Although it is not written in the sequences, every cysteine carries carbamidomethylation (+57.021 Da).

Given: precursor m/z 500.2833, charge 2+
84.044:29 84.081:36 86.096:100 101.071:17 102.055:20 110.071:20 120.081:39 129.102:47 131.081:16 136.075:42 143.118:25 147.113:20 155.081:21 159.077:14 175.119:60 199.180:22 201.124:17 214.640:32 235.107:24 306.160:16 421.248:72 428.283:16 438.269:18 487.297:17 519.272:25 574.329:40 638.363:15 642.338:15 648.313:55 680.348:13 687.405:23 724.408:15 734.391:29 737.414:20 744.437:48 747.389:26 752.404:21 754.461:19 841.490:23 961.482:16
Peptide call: SAPGLSLQAR
Probability correct: 0.99
Monoisotopic mass: 998.5509 Da
Error: +1.2 ppm
Taxon: Toxoplasma gondii
Observed mass: 998.552 Da
Residues whose order the peaks leave open: S1-A2, L7-A9
Matched peaks:
84.044 29 imm. Q-NH3
84.081 36 ?
86.096 100 imm. L/I
101.071 17 imm. Q
102.055 20 ?
110.071 20 ?
120.081 39 ?
129.102 47 ?
131.081 16 a2
136.075 42 ?
143.118 25 ?
147.113 20 ?
155.081 21 ?
159.077 14 b2
175.119 60 y1
199.180 22 ?
201.124 17 ?
214.640 32 ?
235.107 24 ?
306.160 16 ?
421.248 72 y8(2+)
428.283 16 ?
438.269 18 ?
487.297 17 y4
519.272 25 ?
574.329 40 y5
638.363 15 ?
642.338 15 ?
648.313 55 ?
680.348 13 ?
687.405 23 y6
724.408 15 ?
734.391 29 ?
737.414 20 ?
744.437 48 y7
747.389 26 ?
752.404 21 ?
754.461 19 ?
841.490 23 y8
961.482 16 ?

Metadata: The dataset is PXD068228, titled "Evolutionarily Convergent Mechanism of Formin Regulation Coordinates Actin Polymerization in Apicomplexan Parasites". The sample analysed here came from Toxoplasma gondii ME49. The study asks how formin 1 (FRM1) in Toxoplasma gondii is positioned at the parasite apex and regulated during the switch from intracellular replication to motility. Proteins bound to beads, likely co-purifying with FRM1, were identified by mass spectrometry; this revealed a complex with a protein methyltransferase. Experimental condition: strain: ME49; extract: in-gel tryptic digest. Protease for the digest: trypsin. Instrument for these spectra: Orbitrap Eclipse.